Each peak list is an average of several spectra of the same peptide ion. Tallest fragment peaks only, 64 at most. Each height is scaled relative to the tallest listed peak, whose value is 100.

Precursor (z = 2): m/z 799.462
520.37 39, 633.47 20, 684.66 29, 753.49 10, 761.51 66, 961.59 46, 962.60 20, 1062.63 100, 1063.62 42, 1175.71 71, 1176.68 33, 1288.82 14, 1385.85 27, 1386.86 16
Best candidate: LVPLLTEAGAIAGSASK
Confidence: 0.99
Modified residues: none | Chemical formula: C71H124N18O23 | Matched intensity: 98% | Stretches of unproven order: L1-V2, E7-A8, G9-A10, A12-K17
Fragment annotation: 520.37 y6, 633.47 y7, 684.66 y15-18^2, 761.51 y9, 961.59 y11, 962.60 y11 iso1, 1062.63 y12, 1063.62 y12 iso1, 1175.71 y13, 1176.68 y13 iso1, 1288.82 y14, 1385.85 y15, 1386.86 y15 iso1

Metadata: Species of origin: Zea mays. MS/MS fragmentation: HCD. MS2 resolution: low (0.5 m/z tolerance).